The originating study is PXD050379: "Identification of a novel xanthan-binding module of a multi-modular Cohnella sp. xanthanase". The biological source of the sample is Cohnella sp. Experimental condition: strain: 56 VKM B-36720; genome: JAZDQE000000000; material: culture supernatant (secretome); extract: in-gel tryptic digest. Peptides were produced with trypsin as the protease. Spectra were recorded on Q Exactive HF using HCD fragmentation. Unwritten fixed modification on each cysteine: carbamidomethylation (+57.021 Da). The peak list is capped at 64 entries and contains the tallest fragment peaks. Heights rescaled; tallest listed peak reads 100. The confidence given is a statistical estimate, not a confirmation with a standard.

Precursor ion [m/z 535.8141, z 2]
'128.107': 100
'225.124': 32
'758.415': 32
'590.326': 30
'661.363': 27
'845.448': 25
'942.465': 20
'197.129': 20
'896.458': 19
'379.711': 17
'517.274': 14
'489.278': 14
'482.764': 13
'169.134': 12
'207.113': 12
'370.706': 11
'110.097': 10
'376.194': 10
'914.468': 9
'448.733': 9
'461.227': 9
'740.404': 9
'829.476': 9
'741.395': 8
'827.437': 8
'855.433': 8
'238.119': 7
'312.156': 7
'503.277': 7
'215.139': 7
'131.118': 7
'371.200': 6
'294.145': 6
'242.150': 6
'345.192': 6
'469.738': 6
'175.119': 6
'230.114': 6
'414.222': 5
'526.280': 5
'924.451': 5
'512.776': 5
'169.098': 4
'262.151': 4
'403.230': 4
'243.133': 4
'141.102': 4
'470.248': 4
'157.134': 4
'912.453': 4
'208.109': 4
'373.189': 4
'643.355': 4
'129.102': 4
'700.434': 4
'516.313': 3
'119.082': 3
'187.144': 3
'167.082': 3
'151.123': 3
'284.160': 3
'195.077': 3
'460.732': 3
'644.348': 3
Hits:
  LQEALIGQAK (90%)
PTMs: none
Chemical formula: C47H83N13O15
Theoretical neutral mass: 1069.6132 Da
Precursor mass error: +0.5 ppm
Bond coverage: 4 of 9
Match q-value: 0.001
Observed mass: 1069.614 Da
Order not shown by the fragments: L1-Q2, A4-L5, G7-K10
Ions assigned:
129.102	y1-H2O
225.124	b2-NH3
242.150	b2
403.230	y4
516.313	y5
700.434	y7
829.476	y8